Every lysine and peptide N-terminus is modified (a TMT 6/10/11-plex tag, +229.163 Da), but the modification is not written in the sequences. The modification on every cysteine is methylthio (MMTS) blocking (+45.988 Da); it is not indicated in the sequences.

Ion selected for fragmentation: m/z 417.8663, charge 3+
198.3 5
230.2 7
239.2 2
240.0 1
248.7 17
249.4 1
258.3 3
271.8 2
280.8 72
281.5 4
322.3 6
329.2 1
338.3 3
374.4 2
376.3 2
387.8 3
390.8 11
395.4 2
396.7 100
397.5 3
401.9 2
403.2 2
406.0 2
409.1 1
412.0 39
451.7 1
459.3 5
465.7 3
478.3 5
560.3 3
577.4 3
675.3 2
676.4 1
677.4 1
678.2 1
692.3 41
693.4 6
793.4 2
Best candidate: VCVDTHM[Oxidation]R
Assignment confidence: 99%
Chemical formula: C47[13C]4H87N14[15N]O15S3
Theoretical neutral mass: 1250.5773 Da
Error: -0.2 ppm
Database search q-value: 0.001
Order not fixed by the main ion series: V1-C2, M7-R8
Peaks accounted for:
y3++ 230.2
y4++ 280.8
y2 322.3
y6++ 387.8
b5++ 396.7
precursor-H2O+++ 412.0
y3 459.3
b6++ 465.7
b2 478.3
y4 560.3
b3 577.4
y5 675.3
y5 isotope 676.4
b4 692.3
b4 isotope 693.4
b5 793.4

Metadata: Taxon: Homo sapiens. Digested with trypsin. The peptide ions were fragmented by CID; the mass spectrometer was Orbitrap Fusion Lumos. Expect fragment mass errors of up to 0.5 m/z.